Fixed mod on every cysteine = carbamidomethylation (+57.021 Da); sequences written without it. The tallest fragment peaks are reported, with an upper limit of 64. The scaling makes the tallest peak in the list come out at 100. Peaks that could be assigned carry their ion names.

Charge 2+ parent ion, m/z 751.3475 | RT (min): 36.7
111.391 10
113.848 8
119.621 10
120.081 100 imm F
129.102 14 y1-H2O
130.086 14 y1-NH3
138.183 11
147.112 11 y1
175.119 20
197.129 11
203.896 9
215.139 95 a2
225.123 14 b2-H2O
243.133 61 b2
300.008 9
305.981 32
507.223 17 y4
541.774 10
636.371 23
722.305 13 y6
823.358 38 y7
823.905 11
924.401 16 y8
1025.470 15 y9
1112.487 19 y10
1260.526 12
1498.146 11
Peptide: ELFSTTTSQCAEK [0.99]
Mods: only the fixed ones | Formula: C62H100N16O25S | Theoretical neutral mass: 1500.6766 Da | Bonds covered: 8 of 12 | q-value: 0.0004 | Protein match: WD repeat-containing protein 91 (WDR91, A4D1P6) | Organism: Homo sapiens | Residues the ladder does not order: E1-L2, S8-Q9, C10-E12

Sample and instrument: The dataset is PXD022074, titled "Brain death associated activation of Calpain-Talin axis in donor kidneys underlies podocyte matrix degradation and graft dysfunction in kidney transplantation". The sample was sourced from Homo sapiens. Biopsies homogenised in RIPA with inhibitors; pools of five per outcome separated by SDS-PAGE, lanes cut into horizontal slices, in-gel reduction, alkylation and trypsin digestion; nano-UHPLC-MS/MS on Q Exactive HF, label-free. The peptides result from digestion with trypsin. The spectra were recorded on Q Exactive HF.